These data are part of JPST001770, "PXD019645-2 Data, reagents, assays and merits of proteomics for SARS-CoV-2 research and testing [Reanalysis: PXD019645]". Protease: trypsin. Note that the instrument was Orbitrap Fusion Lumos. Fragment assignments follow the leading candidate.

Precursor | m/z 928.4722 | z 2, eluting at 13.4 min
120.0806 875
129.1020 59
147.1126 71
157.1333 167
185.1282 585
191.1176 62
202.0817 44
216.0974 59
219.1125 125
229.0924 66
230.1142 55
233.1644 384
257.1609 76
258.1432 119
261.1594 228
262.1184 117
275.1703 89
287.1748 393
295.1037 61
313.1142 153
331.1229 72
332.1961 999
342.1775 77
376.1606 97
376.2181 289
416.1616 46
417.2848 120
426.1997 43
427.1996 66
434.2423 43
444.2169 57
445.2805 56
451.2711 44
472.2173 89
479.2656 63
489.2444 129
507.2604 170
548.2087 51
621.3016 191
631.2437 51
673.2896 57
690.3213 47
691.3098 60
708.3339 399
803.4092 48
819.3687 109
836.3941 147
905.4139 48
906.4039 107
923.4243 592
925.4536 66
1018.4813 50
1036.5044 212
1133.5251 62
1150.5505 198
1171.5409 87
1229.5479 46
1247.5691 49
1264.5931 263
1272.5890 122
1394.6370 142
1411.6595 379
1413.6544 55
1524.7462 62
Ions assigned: {"147.1126": "y(1) +K", "275.1703": "y(2) +Q", "376.2181": "y(3) +T", "507.2604": "y(4) +M", "621.3016": "y(5) +N", "708.3339": "y(6) +S", "836.3941": "y(7) +Q", "923.4243": "y(8) +S", "1036.5044": "y(9) +L", "1150.5505": "y(10) +N", "1264.5931": "y(11) +N", "1411.6595": "y(12) +F", "1524.7462": "y(13) +I", "185.1282": "b(2) +IA", "332.1961": "b(3) +F", "445.2805": "b(4) +I", "129.1020": "y(1)-H2O", "257.1609": "y(2)-H2O", "258.1432": "y(2)-NH3", "489.2444": "y(4)-H2O", "690.3213": "y(6)-H2O", "691.3098": "y(6)-NH3", "819.3687": "y(7)-NH3", "905.4139": "y(8)-H2O", "906.4039": "y(8)-NH3", "1133.5251": "y(10)-NH3", "1247.5691": "y(11)-NH3", "1394.6370": "y(12)-NH3", "803.4092": "b(7)-NH3", "157.1333": "a(2)", "417.2848": "a(4)", "191.1176": "int(AF-CO)", "202.0817": "int(SN)", "216.0974": "int(SQ)", "219.1125": "int(AF)", "229.0924": "int(NN)", "230.1142": "int(TQ)", "233.1644": "int(FI-CO)", "261.1594": "int(FI)", "262.1184": "int(FN)", "342.1775": "int(NNL)", "376.1606": "int(FNN)", "479.2656": "int(AFIF)", "120.0806": "imm. F"}
Top candidate: IAFIFNNLSQSNMTQK
ID confidence: 0.99
PTMs: none; Formula: C82H130N22O25S; Monoisotopic mass: 1854.9298 Da; Precursor mass error: +0.0 ppm; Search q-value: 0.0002; Observed mass: 1854.930 Da; Order not shown by the fragments: I1-A2